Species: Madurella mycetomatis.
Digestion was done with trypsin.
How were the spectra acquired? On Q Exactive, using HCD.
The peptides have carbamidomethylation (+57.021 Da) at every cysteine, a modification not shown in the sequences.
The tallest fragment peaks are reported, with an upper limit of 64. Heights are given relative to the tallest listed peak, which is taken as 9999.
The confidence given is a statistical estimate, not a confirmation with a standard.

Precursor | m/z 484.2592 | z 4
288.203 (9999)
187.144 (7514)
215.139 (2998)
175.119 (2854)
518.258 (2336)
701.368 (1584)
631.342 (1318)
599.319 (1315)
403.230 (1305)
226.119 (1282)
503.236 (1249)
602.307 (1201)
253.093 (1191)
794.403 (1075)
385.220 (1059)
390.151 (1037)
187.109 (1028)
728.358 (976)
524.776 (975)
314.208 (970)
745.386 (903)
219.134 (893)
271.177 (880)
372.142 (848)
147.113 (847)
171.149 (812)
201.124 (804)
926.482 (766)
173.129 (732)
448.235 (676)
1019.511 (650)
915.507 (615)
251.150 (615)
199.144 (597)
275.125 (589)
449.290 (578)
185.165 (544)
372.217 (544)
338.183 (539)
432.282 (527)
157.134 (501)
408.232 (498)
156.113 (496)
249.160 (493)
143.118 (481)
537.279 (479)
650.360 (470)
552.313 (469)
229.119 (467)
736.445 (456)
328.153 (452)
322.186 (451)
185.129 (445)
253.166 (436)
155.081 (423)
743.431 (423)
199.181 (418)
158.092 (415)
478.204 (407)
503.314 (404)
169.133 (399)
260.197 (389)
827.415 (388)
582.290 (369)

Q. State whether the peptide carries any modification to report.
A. No, none to report.

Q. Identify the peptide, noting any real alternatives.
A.
1. TLVVIHHDPQYLDDIR [very strong, 99%]

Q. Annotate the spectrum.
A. 288.203 -> y2, 187.144 -> a2, 215.139 -> b2, 175.119 -> y1, 518.258 -> y4, 631.342 -> y5, 403.230 -> y3, 226.119 -> internal PQ, 503.236 -> internal IHHD, 253.093 -> internal HD, 794.403 -> y6, 385.220 -> y3-18, 390.151 -> internal HHD, 314.208 -> b3, 271.177 -> y2-17, 171.149 -> internal VV-28, 201.124 -> internal LD-28, 1019.511 -> y8, 915.507 -> b8, 251.150 -> internal IH, 199.144 -> internal VV, 275.125 -> internal HH, 449.290 -> internal VVIH, 229.119 -> internal LD, 158.092 -> y1-17, 478.204 -> internal HDPQ

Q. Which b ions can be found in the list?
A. b2, b3 and b8.